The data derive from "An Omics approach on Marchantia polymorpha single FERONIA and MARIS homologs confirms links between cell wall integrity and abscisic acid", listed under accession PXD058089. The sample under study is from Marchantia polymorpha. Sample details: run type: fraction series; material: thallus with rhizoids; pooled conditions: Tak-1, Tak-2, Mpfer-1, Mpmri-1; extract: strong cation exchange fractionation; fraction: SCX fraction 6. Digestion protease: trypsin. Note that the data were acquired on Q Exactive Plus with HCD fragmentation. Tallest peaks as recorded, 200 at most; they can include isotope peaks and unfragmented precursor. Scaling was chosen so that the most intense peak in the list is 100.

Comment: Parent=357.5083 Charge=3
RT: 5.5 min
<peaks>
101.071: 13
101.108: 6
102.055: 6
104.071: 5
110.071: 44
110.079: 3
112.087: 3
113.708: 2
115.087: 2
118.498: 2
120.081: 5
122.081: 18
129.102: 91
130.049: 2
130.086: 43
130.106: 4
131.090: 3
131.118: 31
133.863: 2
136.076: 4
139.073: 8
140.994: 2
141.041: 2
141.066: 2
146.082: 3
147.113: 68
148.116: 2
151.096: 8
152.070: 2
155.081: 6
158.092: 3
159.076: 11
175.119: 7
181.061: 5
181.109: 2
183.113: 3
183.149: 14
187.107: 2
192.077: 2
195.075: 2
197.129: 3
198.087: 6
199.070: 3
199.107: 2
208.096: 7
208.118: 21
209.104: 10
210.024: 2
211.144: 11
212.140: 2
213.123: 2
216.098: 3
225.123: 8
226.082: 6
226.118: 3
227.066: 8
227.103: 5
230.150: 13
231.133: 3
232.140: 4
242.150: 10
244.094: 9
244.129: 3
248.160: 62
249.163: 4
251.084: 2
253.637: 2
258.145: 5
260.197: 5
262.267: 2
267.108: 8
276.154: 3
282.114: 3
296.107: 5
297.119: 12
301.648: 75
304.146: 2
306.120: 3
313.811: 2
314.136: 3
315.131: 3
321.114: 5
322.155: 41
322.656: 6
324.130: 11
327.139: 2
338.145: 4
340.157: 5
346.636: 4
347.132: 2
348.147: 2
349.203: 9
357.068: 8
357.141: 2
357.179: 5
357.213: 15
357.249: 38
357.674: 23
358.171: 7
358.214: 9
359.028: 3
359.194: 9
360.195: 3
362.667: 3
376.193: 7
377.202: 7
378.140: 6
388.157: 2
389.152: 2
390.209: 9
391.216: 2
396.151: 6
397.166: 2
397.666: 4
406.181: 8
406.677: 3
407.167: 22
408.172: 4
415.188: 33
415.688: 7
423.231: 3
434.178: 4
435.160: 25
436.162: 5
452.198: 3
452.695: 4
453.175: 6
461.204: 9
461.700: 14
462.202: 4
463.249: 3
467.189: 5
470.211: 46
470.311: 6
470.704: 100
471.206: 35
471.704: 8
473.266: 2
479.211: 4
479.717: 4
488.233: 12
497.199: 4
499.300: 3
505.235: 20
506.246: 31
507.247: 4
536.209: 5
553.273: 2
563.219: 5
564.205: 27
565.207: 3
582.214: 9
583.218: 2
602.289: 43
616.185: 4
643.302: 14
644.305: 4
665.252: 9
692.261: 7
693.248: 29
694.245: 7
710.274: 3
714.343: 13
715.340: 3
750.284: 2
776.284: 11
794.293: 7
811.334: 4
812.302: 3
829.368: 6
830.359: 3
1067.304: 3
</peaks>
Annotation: 147.113 [y(1) +K], 248.160 [y(2) +T], 377.202 [y(3) +E], 506.246 [y(4) +E], 643.302 [y(5) +H], 322.155 [y(5)(2+)], 714.343 [y(6) +A], 829.368 [y(7) +D], 415.188 [y(7)(2+)], 479.211 [y(8)(2+) +Q], 242.150 [b(2) +LQ], 129.102 [y(1)-H2O], 130.086 [y(1)-NH3], 230.150 [y(2)-H2O], 231.133 [y(2)-NH3], 359.194 [y(3)-H2O], 488.233 [y(4)-H2O], 406.181 [y(7)-H2O(2+)], 406.677 [y(7)-NH3(2+)], 470.211 [y(8)-H2O(2+)], 470.704 [y(8)-NH3(2+)], 225.123 [b(2)-NH3], 181.109 [internal AH-CO], 209.104 [internal AH], 216.098 [internal QD-CO], 244.094 [internal QD], 267.108 [internal HE], 315.131 [internal QDA], 324.130 [internal DAH], 338.145 [internal AHE], 378.140 [internal HEE-H2O], 396.151 [internal HEE], 453.175 [internal DAHE], 467.189 [internal AHEE], 497.199 [internal HEET], 101.071 [Q immonium], 101.108 [K immonium], 102.055 [E immonium], 110.071 [H immonium], 130.106 [y(1)-H2O iso1], 131.090 [y(1)-NH3 iso1], 148.116 [y(1) iso1], 249.163 [y(2) iso1], 322.656 [y(5)(2+) iso1], 360.195 [y(3)-H2O iso1], 415.688 [y(7)(2+) iso1], 471.206 [y(8)-NH3(2+) iso1], 471.704 [y(8)-NH3(2+) iso2], 479.717 [y(8)(2+) iso1], 507.247 [y(4) iso1], 644.305 [y(5) iso1], 715.340 [y(6) iso1]
Proposed sequence: LQDAHEETK
Estimated confidence: 0.99
Not ruled out: n/a
Mods: none
Theoretical neutral mass: 1069.5040 Da
Precursor mass error: -0.9 ppm
Matched intensity: 50%
Precursor neutral mass: 1069.503 Da